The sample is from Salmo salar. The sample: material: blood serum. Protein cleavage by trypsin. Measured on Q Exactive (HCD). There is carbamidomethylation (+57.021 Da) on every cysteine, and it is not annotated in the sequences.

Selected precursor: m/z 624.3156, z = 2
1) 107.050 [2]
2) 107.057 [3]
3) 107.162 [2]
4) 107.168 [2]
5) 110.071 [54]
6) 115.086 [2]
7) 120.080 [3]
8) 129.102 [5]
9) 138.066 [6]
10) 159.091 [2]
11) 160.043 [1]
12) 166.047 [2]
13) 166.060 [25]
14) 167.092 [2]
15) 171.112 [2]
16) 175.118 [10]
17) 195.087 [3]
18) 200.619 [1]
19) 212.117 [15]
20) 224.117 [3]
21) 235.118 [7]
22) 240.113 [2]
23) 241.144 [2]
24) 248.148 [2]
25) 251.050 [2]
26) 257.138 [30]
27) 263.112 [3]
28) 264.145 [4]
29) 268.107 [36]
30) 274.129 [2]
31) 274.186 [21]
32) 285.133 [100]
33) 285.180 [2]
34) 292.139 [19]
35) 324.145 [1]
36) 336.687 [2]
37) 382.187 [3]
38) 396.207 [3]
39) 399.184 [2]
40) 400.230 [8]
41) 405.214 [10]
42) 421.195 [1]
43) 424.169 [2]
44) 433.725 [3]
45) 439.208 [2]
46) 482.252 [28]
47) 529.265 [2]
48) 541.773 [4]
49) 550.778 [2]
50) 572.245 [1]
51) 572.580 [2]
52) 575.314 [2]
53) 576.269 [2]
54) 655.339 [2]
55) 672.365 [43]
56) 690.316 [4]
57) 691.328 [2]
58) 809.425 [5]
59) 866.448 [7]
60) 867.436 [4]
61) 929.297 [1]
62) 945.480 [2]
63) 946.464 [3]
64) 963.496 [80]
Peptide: FHPGHPTAEVR
Reliability: 0.99
Modified residues: none; Calculated mass: 1246.6207 Da; Intensity explained: 75%; Bond coverage: 8 of 10; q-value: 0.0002; Protein: Apolipoprotein B-100 (apoba, A0A1S3SQ44); Position in protein: 440-450; Organism: Salmo salar; Stretches of unproven order: T7-E9
What each peak is:
- y1, 175.118
- y2, 274.186
- y5, 575.314
- y6, 672.365
- y6 2+, 336.687
- y7, 809.425
- y7 2+, 405.214
- y8, 866.448
- y8 2+, 433.725
- y9, 963.496
- y9 2+, 482.252
- y10 2+, 550.778
- b2, 285.133
- b3, 382.187
- b4, 439.208
- b5, 576.269
- y6-NH3, 655.339
- y7-H2O 2+, 396.207
- y9-H2O, 945.480
- y9-NH3, 946.464
- y10-H2O 2+, 541.773
- b4-H2O, 421.195
- a2, 257.138
- internal-GH-CO, 167.092
- internal-GH, 195.087
- internal-HP, 235.118
- internal-HPG, 292.139
- internal-PTAE, 399.184
- imm(H), 110.071
- imm(F), 120.080